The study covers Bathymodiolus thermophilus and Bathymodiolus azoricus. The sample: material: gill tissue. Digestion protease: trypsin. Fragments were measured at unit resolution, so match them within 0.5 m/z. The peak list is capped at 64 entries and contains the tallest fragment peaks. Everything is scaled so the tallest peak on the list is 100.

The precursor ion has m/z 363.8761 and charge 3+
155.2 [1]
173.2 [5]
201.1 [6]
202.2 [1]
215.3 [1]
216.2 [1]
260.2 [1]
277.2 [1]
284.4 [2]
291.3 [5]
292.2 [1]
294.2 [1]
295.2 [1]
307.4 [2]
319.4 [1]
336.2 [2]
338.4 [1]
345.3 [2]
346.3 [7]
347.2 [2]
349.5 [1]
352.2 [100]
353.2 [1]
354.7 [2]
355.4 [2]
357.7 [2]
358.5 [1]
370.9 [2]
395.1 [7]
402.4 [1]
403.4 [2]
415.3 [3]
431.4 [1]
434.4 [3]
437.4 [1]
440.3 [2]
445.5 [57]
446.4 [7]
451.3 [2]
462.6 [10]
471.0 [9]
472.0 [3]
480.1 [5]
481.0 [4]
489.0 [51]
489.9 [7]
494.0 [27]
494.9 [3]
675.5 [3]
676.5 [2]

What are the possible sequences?
LSTLLMHFK
How sure: 99%
Other possibilities: none in contention

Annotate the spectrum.
173.2 = a2, 201.1 = b2, 395.1 = y6 2+, 415.3 = b4, 445.5 = y7 2+, 489.0 = y8 2+, 675.5 = y5, 676.5 = y5 isotope

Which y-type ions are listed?
y5, y6, y7 and y8.

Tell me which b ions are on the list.
b2 and b4.

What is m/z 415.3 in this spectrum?
Peak at m/z 415.3, assigned b4: the first 4 residues (LSTL), charge 1+.